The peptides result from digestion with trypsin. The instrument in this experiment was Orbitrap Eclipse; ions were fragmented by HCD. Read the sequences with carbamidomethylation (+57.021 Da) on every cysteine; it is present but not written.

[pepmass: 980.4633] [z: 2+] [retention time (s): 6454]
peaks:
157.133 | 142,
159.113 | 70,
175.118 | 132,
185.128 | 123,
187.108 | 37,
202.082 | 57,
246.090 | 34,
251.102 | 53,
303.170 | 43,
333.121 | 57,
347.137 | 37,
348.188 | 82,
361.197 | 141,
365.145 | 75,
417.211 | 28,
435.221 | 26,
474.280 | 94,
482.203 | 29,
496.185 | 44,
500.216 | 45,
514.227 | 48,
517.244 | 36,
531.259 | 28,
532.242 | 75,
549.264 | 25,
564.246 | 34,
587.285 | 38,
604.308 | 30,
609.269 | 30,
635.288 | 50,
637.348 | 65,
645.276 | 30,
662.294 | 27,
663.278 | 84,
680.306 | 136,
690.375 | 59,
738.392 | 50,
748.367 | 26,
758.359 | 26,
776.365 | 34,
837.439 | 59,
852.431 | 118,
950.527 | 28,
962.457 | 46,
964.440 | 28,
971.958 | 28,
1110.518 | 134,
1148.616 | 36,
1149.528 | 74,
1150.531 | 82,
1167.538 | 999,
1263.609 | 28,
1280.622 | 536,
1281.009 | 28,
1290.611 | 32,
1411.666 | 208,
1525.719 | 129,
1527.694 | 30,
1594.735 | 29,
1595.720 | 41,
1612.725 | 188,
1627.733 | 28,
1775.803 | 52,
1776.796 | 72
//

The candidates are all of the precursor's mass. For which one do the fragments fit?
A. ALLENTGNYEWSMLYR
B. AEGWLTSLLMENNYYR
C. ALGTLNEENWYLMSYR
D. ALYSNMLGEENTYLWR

Best fit: D

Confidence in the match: 99%
Peaks accounted for: a2 at 157.133 | y1 at 175.118 | b2 at 185.128 | SN internal at 202.082 | NM internal at 246.090 | YS internal at 251.102 | SNM internal at 333.121 | b3 at 348.188 | y2 at 361.197 | YSN internal at 365.145 | b4-H2O at 417.211 | b4 at 435.221 | y3 at 474.280 | YSNM internal at 496.185 | b5-H2O at 531.259 | b5-NH3 at 532.242 | b5 at 549.264 | y4 at 637.348 | b6-H2O at 662.294 | b6-NH3 at 663.278 | b6 at 680.306 | y5 at 738.392 | b7-NH3 at 776.365 | y6 at 852.431 | y7-NH3 at 964.440 | precursor-NH3^2 at 971.958 | y8 at 1110.518 | y9-H2O at 1149.528 | y9-H2O 13C at 1150.531 | y9 at 1167.538 | y10-NH3 at 1263.609 | y10 at 1280.622 | y11 at 1411.666 | y12 at 1525.719 | y13-H2O at 1594.735 | y13-NH3 at 1595.720 | y13 at 1612.725 | y14 at 1775.803 | y14 13C at 1776.796